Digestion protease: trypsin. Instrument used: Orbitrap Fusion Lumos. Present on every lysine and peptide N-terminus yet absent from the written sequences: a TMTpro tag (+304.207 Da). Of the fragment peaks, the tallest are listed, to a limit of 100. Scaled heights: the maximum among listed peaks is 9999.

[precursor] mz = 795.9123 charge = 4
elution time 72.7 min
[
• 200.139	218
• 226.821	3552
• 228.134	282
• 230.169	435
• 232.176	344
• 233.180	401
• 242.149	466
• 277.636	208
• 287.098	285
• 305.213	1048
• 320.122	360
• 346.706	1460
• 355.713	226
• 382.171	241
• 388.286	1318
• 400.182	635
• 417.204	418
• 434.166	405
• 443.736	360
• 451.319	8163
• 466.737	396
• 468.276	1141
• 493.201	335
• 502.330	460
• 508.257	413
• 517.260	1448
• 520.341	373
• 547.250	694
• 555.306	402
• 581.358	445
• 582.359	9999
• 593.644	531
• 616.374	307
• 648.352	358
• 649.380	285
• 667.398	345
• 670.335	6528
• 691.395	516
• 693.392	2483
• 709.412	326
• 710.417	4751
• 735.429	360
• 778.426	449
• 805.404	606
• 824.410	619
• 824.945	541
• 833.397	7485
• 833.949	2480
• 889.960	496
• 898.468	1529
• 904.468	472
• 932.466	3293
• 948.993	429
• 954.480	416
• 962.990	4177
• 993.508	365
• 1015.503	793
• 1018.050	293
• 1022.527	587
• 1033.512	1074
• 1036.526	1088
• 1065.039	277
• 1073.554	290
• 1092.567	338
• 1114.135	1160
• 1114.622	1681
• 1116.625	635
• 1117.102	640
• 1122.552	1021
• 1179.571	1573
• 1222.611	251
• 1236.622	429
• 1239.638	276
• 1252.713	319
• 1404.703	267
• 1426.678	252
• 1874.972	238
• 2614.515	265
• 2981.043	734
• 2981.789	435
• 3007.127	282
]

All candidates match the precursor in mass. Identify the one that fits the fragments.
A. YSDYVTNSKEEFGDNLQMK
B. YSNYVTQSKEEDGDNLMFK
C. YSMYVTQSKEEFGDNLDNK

Which one? A, YSDYVTNSKEEFGDNLQMK.

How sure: 99%
Ion assignments:
m/z 451.32: y1
m/z 582.36: y2
m/z 710.42: y3
m/z 355.71: y3++
m/z 468.28: b1
m/z 555.31: b2
m/z 670.34: b3
m/z 833.40: b4
m/z 932.47: b5
m/z 1033.51: b6
m/z 833.95: b9++
m/z 898.47: b10++
m/z 962.99: b11++
m/z 1036.53: b12++
m/z 1065.04: b13++
m/z 1122.55: b14++
m/z 1179.57: b15++
m/z 693.39: y3-NH3
m/z 1092.57: y7-NH3
m/z 1239.64: y8-NH3
m/z 1015.50: b6-H2O
m/z 824.95: b9-H2O++
m/z 889.96: b10-NH3++
m/z 954.48: b11-NH3++
m/z 805.40: a4
m/z 904.47: a5
m/z 200.14: int(NL-CO)
m/z 228.13: int(NL)
m/z 242.15: int(LQ)
m/z 287.10: int(GDN)
m/z 320.12: int(FGD)
m/z 400.18: int(GDNL)
m/z 434.17: int(FGDN)
m/z 502.33: int(SK-H2O)
m/z 520.34: int(SK)
m/z 649.38: int(SKE)
m/z 691.40: int(KEE)
m/z 735.43: int(TNSK)
m/z 778.43: int(SKEE)
m/z 305.21: cleaved tag